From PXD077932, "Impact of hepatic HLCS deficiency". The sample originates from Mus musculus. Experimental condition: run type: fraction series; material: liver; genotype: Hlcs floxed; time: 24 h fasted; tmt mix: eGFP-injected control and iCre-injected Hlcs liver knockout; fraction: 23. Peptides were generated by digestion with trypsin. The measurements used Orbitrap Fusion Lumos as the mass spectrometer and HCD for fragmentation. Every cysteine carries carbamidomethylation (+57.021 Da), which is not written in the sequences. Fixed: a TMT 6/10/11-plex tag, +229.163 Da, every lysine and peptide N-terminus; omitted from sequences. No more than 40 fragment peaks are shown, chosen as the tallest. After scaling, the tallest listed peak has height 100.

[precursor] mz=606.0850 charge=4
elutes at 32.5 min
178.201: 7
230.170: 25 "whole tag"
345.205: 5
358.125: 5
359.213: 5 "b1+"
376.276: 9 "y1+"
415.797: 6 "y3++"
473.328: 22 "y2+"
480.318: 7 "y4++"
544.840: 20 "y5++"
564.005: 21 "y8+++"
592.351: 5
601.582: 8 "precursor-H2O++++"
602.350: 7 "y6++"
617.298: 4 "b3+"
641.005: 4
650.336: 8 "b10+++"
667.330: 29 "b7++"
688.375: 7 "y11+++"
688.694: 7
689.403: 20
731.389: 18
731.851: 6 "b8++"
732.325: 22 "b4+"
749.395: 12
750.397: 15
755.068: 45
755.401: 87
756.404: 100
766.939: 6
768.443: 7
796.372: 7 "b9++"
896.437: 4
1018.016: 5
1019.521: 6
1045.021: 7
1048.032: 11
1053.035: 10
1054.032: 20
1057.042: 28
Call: EEEDKEDEEKPK (0.99)
Modified residues: only the fixed ones
Elemental formula: C93[13C]16H177N19[15N]4O37
Monoisotopic mass: 2420.3094 Da
Mass error: +0.6 ppm
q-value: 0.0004
Taxon: Mus musculus
Neutral mass: 2420.311 Da
Order not shown by the fragments: K5-E6